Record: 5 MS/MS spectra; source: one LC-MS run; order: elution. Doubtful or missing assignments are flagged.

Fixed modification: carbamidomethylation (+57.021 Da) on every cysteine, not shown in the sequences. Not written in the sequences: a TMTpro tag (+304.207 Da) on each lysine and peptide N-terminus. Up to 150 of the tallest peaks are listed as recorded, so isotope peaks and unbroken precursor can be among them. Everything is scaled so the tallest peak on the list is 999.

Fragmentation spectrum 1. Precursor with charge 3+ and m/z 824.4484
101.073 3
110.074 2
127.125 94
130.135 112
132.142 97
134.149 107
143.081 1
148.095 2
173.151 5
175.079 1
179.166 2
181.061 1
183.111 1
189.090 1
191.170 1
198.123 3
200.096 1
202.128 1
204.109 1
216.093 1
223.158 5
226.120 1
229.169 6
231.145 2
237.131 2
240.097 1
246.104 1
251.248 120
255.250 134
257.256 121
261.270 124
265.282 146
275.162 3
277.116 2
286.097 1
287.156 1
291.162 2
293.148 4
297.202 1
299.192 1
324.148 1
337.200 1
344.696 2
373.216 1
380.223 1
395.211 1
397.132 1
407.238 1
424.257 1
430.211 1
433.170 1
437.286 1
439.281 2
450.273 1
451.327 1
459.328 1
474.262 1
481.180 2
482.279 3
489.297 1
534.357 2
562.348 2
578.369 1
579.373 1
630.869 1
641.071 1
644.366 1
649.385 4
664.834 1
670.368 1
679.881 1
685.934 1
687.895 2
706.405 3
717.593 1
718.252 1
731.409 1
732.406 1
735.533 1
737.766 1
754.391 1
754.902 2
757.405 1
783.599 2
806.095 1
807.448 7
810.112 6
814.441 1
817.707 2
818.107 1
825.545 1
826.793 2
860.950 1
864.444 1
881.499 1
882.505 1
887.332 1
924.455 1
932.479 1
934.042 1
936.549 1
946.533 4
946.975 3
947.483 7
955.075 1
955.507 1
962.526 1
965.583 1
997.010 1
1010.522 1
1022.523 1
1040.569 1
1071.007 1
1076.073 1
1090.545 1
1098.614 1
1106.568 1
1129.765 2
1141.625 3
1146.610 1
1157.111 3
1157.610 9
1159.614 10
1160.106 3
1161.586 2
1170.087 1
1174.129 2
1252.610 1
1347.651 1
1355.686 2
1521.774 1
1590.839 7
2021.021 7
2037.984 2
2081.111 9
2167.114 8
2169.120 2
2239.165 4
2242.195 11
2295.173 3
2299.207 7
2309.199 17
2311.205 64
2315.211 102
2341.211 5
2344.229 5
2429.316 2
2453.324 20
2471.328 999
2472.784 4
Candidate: SGLSGTRPQVSSESSQQK
Probability correct: 60%
Could also be: none in contention
Labelled peaks: [(451.327, "y1"), (579.373, "y2"), (881.499, "y5"), (754.902, "y11^2"), (955.507, "y15^2"), (1040.569, "y17^2"), (562.348, "b3"), (649.385, "b4"), (706.405, "b5"), (807.448, "b6"), (482.279, "b7^2"), (644.366, "b10^2"), (687.895, "b11^2"), (731.409, "b12^2"), (1590.839, "b13"), (946.975, "b16^2"), (2021.021, "b17"), (946.533, "b7-17"), (534.357, "a3"), (2471.328, "precursor"), (127.125, "reporter ion"), (130.135, "reporter ion"), (132.142, "reporter ion"), (134.149, "reporter ion"), (947.483, "b16^2 iso1")]

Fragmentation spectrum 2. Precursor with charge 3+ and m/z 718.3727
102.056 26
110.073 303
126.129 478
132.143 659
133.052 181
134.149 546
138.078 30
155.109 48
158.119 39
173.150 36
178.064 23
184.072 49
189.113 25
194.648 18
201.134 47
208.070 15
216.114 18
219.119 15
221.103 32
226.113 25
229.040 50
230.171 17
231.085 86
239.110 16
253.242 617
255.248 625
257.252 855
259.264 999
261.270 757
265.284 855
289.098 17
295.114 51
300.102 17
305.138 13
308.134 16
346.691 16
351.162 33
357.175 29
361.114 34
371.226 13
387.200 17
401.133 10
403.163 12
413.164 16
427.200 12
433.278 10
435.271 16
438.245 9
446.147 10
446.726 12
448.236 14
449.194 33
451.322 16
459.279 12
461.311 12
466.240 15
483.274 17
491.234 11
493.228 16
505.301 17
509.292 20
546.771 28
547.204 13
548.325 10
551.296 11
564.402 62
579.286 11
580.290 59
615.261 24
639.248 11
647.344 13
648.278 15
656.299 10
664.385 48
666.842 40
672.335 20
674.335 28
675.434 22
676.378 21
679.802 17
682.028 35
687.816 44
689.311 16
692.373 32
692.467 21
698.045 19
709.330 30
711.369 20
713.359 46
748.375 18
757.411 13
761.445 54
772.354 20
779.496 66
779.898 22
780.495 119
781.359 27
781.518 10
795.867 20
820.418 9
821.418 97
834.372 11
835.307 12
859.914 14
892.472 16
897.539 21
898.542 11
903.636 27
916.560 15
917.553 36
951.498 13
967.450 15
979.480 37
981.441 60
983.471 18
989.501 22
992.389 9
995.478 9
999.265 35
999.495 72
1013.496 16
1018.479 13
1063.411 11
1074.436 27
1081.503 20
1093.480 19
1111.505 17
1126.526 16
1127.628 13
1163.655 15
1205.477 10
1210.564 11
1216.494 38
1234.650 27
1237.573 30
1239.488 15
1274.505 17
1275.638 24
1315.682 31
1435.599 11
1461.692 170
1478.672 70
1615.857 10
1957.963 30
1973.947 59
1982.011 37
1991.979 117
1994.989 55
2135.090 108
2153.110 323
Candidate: NCLECQQHSQLK
Probability correct: 90%
Could also be: none in contention
Formula: C77[13C]14H151N23[15N]4O28S2
Cleavages seen: 9 of 11
Labelled peaks: [(451.322, "y1"), (564.402, "y2"), (692.467, "y3"), (779.496, "y4"), (916.560, "y5"), (666.842, "y8^2"), (579.286, "b2"), (692.373, "b3"), (821.418, "b4"), (981.441, "b5"), (1237.573, "b7"), (687.816, "b8^2"), (675.434, "y3-17"), (1315.682, "y8-17"), (551.296, "a2"), (664.385, "a3"), (2153.110, "precursor"), (102.056, "immonium E"), (110.073, "immonium H"), (126.129, "reporter ion"), (132.143, "reporter ion"), (134.149, "reporter ion")]

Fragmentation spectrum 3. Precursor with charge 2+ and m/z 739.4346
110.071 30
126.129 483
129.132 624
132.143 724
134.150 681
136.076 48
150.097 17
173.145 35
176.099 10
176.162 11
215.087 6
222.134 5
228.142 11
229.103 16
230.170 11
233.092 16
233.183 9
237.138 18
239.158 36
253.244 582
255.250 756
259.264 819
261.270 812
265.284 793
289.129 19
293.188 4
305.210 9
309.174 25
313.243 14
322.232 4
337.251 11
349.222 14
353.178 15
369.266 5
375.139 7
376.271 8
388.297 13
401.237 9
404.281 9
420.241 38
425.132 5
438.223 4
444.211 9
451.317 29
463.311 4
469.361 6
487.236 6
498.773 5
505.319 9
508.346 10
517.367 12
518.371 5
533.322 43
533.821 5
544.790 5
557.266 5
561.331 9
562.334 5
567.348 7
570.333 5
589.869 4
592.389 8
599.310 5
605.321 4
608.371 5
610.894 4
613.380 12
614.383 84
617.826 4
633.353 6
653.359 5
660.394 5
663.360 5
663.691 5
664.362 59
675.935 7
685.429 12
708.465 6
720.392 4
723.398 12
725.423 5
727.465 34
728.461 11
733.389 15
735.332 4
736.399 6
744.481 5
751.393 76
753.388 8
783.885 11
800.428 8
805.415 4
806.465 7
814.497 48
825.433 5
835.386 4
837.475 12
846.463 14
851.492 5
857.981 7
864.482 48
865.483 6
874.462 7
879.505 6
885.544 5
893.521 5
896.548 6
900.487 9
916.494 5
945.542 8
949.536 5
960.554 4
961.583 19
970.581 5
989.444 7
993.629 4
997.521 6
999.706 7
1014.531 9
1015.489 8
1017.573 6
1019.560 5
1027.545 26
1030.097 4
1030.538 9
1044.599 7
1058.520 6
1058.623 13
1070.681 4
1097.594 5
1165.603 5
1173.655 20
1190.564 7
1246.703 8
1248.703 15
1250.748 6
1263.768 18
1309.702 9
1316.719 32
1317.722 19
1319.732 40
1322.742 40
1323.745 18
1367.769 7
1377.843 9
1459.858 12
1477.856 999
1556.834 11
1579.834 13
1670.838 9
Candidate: DIMSIYK
Probability correct: 90%
Could also be: none in contention
Formula: C55[13C]14H114N10[15N]4O18S
Cleavages seen: 6 of 6
Labelled peaks: [(451.317, "y1"), (614.383, "y2"), (727.465, "y3"), (814.497, "y4"), (945.542, "y5"), (1058.623, "y6"), (420.241, "b1"), (533.322, "b2"), (664.362, "b3"), (751.393, "b4"), (864.482, "b5"), (1027.545, "b6"), (733.389, "b4-18"), (846.463, "b5-18"), (723.398, "a4"), (1477.856, "precursor"), (136.076, "immonium Y"), (126.129, "reporter ion"), (129.132, "reporter ion"), (132.143, "reporter ion"), (134.150, "reporter ion"), (865.483, "b5 iso1")]

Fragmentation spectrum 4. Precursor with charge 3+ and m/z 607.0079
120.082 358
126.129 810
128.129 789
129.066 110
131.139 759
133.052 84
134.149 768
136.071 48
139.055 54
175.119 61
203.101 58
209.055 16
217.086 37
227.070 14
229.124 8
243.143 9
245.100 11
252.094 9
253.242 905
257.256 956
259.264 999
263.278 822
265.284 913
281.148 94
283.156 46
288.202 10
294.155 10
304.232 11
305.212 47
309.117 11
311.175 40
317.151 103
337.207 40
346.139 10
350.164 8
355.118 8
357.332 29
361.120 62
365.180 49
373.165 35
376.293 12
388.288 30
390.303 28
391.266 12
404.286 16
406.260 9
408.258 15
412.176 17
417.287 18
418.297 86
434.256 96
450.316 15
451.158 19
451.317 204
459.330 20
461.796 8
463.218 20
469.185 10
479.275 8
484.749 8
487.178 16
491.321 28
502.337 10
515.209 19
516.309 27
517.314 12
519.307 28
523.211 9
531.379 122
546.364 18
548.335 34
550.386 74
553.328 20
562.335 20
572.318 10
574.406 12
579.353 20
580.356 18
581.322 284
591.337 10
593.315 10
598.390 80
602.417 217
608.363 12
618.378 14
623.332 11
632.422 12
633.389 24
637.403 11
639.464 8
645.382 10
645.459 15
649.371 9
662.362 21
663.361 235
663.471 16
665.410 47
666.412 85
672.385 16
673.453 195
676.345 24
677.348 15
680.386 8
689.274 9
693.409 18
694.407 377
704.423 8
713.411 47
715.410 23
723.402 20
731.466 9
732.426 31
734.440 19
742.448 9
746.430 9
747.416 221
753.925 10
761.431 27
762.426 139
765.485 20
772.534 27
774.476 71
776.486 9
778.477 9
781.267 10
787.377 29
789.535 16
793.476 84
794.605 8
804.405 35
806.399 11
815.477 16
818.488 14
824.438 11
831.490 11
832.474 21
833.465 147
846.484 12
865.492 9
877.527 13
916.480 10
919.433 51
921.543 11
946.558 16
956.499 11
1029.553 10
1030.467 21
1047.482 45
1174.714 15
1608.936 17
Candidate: LLAAVQDQCVEIR
Probability correct: 90%
Could also be: none in contention
Formula: C72[13C]7H136N20[15N]2O24S
Cleavages seen: 11 of 12
Labelled peaks: [(175.119, "y1"), (288.202, "y2"), (516.309, "y4"), (676.345, "y5"), (804.405, "y6"), (919.433, "y7"), (1047.482, "y8"), (418.297, "b1"), (531.379, "b2"), (602.417, "b3"), (673.453, "b4"), (772.534, "b5"), (787.377, "y6-17"), (1030.467, "y8-17"), (390.303, "a1"), (645.459, "a4"), (305.212, "whole tag"), (126.129, "reporter ion"), (128.129, "reporter ion"), (131.139, "reporter ion"), (134.149, "reporter ion"), (517.314, "y4 iso1"), (677.348, "y5 iso1")]

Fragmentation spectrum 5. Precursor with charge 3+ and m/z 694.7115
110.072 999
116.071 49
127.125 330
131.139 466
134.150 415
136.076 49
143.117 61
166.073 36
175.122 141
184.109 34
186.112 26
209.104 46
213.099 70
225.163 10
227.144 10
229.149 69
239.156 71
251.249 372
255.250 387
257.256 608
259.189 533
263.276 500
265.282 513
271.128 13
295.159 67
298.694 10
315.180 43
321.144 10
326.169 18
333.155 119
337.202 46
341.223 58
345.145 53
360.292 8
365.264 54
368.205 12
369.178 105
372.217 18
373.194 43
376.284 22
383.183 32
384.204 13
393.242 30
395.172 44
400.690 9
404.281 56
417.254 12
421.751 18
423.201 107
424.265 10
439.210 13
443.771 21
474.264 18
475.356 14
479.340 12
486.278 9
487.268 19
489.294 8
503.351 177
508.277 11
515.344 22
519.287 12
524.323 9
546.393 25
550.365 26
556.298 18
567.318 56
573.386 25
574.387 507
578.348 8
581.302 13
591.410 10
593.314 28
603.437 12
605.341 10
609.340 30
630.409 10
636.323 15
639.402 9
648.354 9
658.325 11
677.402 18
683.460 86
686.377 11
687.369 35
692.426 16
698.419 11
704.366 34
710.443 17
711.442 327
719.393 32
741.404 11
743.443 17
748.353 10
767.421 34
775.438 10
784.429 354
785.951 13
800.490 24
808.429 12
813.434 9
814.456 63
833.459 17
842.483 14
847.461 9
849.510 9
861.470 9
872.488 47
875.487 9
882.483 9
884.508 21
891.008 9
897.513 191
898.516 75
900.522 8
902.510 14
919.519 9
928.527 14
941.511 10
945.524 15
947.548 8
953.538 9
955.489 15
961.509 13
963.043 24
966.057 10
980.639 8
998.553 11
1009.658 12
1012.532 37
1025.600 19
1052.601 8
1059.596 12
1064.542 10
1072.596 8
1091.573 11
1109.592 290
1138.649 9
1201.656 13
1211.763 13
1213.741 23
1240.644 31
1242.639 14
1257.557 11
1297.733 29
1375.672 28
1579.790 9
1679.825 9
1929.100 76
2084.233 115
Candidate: VVAHMMPDLPNVGLER
Probability correct: 99%
Could also be: none in contention
Formula: C85[13C]7H153N23[15N]2O25S2
Cleavages seen: 13 of 15
Labelled peaks: [(175.122, "y1"), (474.264, "y4"), (687.369, "y6"), (784.429, "y7"), (897.513, "y8"), (1012.532, "y9"), (1109.592, "y10"), (1240.644, "y11"), (1579.790, "y14"), (404.281, "b1"), (503.351, "b2"), (574.387, "b3"), (711.442, "b4"), (842.483, "b5"), (421.751, "b5^2"), (487.268, "b6^2"), (593.314, "b8^2"), (833.459, "b13^2"), (556.298, "y5-17"), (384.204, "y7-17^2"), (1091.573, "y10-18"), (376.284, "a1"), (475.356, "a2"), (546.393, "a3"), (326.169, "internal-PDL"), (439.210, "internal-VAHM"), (110.072, "immonium H"), (127.125, "reporter ion"), (131.139, "reporter ion"), (134.150, "reporter ion"), (898.516, "y8 iso1")]

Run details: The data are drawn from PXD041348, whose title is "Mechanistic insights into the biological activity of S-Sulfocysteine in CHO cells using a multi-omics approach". This sample is of Cricetulus griseus origin. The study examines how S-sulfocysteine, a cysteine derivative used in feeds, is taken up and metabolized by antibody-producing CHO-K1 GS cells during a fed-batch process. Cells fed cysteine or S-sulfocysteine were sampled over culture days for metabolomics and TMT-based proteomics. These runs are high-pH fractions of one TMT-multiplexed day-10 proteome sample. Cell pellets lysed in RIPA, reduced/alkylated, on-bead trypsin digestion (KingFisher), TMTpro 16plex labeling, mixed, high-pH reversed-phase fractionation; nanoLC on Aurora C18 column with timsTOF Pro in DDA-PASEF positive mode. Experimental condition: run type: fraction series; strain: CHO-K1 GS; material: cells; extract: tryptic peptides, high pH reversed-phase fraction; fraction: fraction 3. Peptides were generated by digestion with trypsin. Source instrument: timsTOF Pro.